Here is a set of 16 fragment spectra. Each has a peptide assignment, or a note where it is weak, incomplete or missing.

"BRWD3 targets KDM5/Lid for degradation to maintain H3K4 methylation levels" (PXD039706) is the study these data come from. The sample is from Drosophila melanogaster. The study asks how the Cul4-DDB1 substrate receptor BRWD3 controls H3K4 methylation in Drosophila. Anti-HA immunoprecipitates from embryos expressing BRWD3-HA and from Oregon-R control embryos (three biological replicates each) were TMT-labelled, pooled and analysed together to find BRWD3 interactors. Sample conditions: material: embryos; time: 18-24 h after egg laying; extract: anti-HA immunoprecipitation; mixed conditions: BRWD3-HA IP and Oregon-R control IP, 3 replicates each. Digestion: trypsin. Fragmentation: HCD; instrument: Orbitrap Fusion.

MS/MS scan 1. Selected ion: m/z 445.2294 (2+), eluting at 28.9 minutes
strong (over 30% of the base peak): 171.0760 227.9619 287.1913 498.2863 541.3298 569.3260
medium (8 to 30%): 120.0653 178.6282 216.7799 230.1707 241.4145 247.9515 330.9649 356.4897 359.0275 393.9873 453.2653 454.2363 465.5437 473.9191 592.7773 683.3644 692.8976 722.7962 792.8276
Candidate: [TMT6plex]-GPNANST (confidence 0.70)
Observed mass: 888.444 Da
Labelled peaks:
120.0653: y1
287.1913: b1
498.2863: b3
569.3260: b4
683.3644: b5
541.3298: a4
230.1707: cleaved tag

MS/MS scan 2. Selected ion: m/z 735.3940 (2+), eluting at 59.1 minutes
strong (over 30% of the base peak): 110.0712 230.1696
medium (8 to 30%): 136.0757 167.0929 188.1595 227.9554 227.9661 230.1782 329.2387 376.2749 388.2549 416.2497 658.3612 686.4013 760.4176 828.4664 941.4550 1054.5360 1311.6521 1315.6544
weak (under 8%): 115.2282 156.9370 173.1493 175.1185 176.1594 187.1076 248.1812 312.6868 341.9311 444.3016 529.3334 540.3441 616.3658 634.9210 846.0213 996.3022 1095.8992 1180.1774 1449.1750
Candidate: [TMT6plex]-WLSGSSSC[Carbamidomethyl]K[TMT6plex] (confidence 0.85)
PTMs: a TMT 6/10/11-plex tag on the N-terminus, carbamidomethylation on C8 and a TMT 6/10/11-plex tag on K9
Intensity explained: 38%
Cleavages seen: 5 of 8
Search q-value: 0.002
Observed mass: 1468.773 Da
Order taken from the database: G4-S5, S6-C8
Labelled peaks:
376.2749: y1
941.4550: y7
1054.5360: y8
416.2497: b1
529.3334: b2
616.3658: b3
760.4176: b5
388.2549: a1
230.1696: cleaved tag

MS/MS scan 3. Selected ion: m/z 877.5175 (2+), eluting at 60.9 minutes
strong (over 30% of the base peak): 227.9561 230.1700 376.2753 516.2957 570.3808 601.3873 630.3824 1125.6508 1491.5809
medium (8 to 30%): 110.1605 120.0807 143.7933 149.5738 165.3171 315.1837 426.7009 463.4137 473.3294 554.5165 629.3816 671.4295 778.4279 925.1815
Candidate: none found
Observed mass: 1753.020 Da

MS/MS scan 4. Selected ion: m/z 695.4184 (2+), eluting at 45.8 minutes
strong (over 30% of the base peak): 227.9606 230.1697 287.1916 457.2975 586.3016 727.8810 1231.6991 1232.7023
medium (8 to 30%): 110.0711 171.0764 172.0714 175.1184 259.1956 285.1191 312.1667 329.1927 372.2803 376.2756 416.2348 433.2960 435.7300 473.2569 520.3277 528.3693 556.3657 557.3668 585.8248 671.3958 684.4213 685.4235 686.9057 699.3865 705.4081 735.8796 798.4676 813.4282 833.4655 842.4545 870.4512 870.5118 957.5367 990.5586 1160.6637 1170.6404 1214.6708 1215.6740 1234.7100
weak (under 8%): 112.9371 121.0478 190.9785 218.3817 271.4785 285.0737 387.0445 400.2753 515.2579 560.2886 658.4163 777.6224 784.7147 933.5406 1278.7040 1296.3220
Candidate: no reliable match
Observed mass: 1388.822 Da

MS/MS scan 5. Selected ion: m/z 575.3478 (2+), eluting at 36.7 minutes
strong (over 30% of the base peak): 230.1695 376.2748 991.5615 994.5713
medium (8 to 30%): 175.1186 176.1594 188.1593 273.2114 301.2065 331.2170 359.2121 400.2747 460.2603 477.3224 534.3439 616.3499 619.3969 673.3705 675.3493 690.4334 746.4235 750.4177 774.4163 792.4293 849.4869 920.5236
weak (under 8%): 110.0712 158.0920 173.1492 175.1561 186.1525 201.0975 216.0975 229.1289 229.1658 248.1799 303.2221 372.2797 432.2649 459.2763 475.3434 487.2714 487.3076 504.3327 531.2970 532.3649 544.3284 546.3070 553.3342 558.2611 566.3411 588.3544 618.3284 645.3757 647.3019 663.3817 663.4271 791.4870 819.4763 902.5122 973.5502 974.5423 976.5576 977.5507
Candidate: [TMT6plex]-TEASGVK[TMT6plex] (confidence 0.90)
PTMs: a TMT 6/10/11-plex tag on the N-terminus and a TMT 6/10/11-plex tag on K7
Intensity explained: 37%
Cleavages seen: 6 of 6
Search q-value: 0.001
Taxon: Drosophila melanogaster
Observed mass: 1148.681 Da
Order taken from the database: none
Labelled peaks:
376.2748: y1
475.3434: y2
532.3649: y3
619.3969: y4
690.4334: y5
819.4763: y6
331.2170: b1
460.2603: b2
531.2970: b3
618.3284: b4
675.3493: b5
774.4163: b6
303.2221: a1
432.2649: a2
746.4235: a6
566.3411: precursor-H2O^2
216.0975: int. ASG
230.1695: cleaved tag

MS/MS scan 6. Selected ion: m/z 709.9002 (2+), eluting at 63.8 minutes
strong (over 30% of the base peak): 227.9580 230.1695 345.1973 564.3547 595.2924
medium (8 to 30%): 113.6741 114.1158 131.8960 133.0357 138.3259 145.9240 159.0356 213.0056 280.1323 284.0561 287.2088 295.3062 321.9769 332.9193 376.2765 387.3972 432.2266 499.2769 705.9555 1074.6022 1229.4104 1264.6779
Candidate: [TMT6plex]-DSYLFSTK[TMT6plex] (confidence 0.60)
Observed mass: 1417.786 Da
Labelled peaks:
376.2765: y1
564.3547: y3
1074.6022: y7
345.1973: b1
432.2266: b2
595.2924: b3
230.1695: cleaved tag

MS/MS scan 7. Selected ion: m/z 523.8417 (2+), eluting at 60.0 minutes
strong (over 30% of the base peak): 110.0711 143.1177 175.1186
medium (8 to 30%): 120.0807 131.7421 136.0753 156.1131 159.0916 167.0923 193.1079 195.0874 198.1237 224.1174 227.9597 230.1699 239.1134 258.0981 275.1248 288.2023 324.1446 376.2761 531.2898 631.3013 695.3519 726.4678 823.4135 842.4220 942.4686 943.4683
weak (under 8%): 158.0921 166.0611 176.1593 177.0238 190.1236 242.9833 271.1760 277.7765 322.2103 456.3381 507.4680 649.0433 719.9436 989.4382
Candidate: unidentified
Observed mass: 1045.669 Da

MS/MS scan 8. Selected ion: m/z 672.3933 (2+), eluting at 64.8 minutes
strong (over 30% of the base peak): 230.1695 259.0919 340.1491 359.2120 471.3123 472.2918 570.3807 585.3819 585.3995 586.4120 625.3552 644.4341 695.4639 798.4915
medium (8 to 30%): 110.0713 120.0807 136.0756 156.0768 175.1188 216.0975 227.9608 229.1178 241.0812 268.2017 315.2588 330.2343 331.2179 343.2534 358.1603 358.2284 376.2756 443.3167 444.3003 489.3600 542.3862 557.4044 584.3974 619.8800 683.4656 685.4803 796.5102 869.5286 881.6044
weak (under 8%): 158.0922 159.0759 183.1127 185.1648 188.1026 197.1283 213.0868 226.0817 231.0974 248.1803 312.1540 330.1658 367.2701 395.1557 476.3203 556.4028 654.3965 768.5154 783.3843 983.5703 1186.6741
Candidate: not identified
Observed mass: 1342.772 Da

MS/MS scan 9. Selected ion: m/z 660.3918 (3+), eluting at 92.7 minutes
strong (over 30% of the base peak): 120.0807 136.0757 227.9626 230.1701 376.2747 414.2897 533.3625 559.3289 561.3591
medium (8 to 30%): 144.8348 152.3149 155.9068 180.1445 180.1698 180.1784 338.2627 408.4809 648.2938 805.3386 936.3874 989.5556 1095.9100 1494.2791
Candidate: no reliable match
Observed mass: 1978.154 Da

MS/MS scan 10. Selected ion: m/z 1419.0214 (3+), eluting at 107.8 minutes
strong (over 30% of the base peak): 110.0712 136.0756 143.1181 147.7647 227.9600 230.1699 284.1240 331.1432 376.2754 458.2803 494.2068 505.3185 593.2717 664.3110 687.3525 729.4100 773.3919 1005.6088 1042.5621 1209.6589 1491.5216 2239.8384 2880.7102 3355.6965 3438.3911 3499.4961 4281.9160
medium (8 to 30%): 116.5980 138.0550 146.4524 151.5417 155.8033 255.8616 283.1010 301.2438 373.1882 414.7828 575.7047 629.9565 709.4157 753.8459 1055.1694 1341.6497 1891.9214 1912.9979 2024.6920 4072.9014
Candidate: no reliable match
Observed mass: 4254.042 Da

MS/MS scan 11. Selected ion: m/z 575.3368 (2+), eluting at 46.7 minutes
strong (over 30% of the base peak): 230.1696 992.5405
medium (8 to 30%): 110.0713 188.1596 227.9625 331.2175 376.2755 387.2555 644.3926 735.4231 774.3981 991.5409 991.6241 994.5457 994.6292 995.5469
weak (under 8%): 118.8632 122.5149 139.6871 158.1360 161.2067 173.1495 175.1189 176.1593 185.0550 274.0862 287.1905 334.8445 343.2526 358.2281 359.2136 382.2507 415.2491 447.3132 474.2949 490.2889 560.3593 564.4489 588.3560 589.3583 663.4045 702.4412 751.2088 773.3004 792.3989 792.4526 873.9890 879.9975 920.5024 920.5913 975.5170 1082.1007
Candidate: unidentified
Observed mass: 1148.659 Da

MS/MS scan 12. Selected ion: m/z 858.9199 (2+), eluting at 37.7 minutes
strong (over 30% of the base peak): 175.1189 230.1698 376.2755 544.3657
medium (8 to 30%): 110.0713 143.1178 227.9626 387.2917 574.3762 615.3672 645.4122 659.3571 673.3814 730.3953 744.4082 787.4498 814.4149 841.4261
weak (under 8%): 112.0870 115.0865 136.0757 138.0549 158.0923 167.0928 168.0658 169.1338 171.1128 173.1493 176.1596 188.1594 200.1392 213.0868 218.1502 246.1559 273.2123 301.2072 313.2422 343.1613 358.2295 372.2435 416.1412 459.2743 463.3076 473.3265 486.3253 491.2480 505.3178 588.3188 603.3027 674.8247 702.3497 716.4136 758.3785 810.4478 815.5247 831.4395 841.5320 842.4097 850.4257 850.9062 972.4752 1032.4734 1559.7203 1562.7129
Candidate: no reliable match
Observed mass: 1715.825 Da

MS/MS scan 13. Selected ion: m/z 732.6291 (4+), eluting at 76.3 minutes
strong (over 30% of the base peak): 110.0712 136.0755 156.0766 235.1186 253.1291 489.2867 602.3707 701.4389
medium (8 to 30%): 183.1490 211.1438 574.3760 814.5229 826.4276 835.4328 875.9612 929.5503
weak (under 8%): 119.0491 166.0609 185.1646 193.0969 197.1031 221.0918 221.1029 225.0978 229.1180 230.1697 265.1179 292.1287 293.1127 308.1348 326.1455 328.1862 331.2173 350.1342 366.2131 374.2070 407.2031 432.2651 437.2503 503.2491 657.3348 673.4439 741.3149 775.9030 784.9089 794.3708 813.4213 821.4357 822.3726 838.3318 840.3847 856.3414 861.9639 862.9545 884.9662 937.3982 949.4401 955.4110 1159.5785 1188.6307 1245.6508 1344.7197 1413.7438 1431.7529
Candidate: unknown
Observed mass: 2926.487 Da

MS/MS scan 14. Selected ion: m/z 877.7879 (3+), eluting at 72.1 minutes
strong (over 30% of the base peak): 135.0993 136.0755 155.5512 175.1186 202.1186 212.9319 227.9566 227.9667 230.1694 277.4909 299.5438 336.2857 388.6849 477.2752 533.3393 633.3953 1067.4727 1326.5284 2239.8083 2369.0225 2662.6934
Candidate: none found
Observed mass: 2630.342 Da

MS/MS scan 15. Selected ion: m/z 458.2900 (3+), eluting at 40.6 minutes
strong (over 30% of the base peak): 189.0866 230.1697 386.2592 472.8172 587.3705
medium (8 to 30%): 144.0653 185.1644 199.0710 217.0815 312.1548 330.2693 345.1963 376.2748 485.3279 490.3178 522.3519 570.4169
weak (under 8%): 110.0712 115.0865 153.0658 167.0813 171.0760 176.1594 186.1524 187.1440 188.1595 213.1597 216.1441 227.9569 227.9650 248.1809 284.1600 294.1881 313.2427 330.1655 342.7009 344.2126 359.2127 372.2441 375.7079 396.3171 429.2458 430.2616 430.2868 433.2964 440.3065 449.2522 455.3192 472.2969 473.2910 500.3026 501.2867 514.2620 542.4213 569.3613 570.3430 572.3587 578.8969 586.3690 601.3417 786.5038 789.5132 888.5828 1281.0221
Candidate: [TMT6plex]-FRPRPNK[TMT6plex] (confidence 0.55)
Observed mass: 1371.848 Da
Labelled peaks:
376.2748: y1
490.3178: y2
587.3705: y3
294.1881: y3^2
372.2441: y4^2
473.2910: y2-NH3
569.3613: y3-H2O
570.3430: y3-NH3
230.1697: cleaved tag

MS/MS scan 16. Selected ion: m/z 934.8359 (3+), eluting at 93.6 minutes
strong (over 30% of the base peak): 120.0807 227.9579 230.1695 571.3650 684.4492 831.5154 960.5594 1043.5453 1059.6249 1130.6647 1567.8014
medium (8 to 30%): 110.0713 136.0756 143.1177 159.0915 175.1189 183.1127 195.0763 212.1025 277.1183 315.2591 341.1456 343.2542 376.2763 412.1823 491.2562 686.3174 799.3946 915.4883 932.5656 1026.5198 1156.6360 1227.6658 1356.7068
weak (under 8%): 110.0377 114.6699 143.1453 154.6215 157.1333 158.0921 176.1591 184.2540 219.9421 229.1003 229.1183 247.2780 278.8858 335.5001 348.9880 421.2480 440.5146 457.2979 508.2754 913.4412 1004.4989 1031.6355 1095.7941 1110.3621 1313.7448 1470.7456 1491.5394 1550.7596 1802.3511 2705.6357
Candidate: no peptide assigned
Observed mass: 2801.486 Da